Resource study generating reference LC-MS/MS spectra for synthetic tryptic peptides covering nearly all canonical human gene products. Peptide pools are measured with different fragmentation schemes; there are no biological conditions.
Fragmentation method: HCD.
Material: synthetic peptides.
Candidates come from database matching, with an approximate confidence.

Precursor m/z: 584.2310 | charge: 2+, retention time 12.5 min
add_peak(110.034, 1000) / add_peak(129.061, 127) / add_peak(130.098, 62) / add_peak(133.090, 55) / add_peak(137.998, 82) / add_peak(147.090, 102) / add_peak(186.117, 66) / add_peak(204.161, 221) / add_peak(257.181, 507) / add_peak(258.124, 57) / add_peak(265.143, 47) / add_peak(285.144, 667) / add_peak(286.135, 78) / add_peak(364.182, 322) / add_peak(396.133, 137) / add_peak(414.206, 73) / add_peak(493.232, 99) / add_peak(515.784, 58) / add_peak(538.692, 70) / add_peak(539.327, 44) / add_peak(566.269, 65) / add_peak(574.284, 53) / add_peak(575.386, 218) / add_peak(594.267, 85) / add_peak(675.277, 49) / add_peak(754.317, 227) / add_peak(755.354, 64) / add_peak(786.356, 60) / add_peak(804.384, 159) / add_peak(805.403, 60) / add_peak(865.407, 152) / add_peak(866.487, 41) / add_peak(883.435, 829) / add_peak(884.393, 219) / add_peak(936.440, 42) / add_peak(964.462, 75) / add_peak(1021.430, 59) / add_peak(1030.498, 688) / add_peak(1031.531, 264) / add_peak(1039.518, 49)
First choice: HFEC[Carbamidomethyl]TEC[Carbamidomethyl]GK (tentative, 60%)
Measured neutral mass: 1166.447 Da
Fragment matches: nothing assigned